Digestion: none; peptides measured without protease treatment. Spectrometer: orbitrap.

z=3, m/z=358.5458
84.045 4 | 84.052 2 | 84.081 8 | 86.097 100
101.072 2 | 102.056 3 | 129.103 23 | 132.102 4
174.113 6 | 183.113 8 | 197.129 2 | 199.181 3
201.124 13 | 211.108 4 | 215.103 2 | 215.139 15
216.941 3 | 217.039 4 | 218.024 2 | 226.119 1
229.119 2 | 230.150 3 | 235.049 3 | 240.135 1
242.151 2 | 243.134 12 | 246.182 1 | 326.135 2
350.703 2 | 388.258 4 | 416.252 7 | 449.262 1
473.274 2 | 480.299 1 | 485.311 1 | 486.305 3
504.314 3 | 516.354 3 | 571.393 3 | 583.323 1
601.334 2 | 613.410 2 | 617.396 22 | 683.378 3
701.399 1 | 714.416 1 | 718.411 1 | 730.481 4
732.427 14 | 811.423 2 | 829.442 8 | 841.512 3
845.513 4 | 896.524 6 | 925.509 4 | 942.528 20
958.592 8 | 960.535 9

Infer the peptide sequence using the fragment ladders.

The precursor m/z of 358.5458 at charge 3+ translates to a neutral mass of 1072.616 Da.

The y ladder begins at 19.018 (water plus a proton) and is read from the C-terminus:
y1 132.102: +113.084 = L/I
y3 388.258: +256.156 = a gap, perhaps K + Q
y4 516.354: +128.096 = K
y5 617.396: +101.042 = T
y6 732.427: +115.031 = D
y8 960.535: +228.108 = a gap, perhaps D + L/I, or E + V, or M + P
From the last y ion to the whole peptide (MH+): 113.09 = L/I

Beginning at a proton (1.007), read the b ions from the N-terminus:
b2 243.134: +242.127 = a gap, perhaps E + L/I, or K + N
b(n) 942.528: +699.394 = a gap (residues unknown)
Gap between the last b ion and the whole peptide (MH+, less water): 113.08 = L/I

Between the cleavages of b 243.134 and y 960.535, by the precursor mass: 129.04 = E
Between the cleavages of b 243.134 and y 732.427, by the precursor mass: 99.07 = V

Putting the steps together: LEVDTK[256.156]L. This is not a full sequence. Read L as L or I.

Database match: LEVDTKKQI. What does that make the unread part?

- KQ: calculated 256.154, observed 256.156
Peptide mass: 1072.613 Da (calculated).

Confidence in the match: 99%
Matched peaks: 132.10 (y1) | 388.26 (y3) | 516.35 (y4) | 617.40 (y5) | 732.43 (y6) | 416.25 (y7++) | 960.54 (y8) | 243.13 (b2) | 942.53 (b8) | 242.15 (y2-H2O) | 714.42 (y6-H2O) | 925.51 (b8-NH3) | 215.14 (a2) | 201.12 (int EV-CO) | 211.11 (int EV-H2O) | 215.10 (int VD) | 229.12 (int EV) | 230.15 (int TK) | 473.27 (int DTKK) | 486.31 (int TKKQ) | 84.05 (immonium E-H2O) | 84.08 (immonium K-NH3) | 86.10 (immonium L/I) | 101.07 (immonium Q) | 102.06 (immonium E)